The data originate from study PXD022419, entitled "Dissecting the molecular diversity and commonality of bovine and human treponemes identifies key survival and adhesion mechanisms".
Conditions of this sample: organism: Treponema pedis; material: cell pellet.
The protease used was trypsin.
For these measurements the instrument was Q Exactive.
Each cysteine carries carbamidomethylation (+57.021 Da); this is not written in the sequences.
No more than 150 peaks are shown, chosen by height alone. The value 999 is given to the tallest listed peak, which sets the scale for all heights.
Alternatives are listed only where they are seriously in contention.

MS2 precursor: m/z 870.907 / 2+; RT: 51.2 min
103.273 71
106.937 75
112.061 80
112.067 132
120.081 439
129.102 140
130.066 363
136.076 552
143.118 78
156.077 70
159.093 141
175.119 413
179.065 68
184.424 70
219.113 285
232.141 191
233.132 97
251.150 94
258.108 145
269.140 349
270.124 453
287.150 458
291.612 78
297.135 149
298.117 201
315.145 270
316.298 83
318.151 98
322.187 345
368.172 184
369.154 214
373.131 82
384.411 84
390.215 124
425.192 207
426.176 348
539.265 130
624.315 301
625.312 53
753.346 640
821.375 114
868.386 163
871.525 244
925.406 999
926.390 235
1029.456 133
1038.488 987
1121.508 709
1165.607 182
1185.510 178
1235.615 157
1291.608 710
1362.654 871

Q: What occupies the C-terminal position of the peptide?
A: Arginine, symbol R.

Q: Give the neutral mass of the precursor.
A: It comes to 1739.799 Da, via (m/z − 1.00728) × 2.

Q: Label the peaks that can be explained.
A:
imm(Y) 136.08
imm(W) 159.09
y1 175.12
a2 287.15
b2-H2O 297.14
b2-NH3 298.12
b2 315.15
int GIM(ox) 318.15
b3-H2O 368.17
b3-NH3 369.15
y4 390.22
b4-H2O 425.19
b4-NH3 426.18
b5-NH3 539.27
y6 624.32
y6 iso1 625.31
y7 753.35
y8 868.39
y9 925.41
y10 1038.49
y11 1185.51

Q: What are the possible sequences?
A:
- QWAGIM(ox)IGDEAYAGSR | 99%

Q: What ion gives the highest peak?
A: The peak at m/z 925.406 is y9: the last 9 residues (GDEAYAGSR), charge 1+.

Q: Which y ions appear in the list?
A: y1, y4, y6, y7, y8, y9, y10 and y11.

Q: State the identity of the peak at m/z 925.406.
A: The ion at m/z 925.406 is y9, corresponding to the last 9 residues (GDEAYAGSR), charge 1+.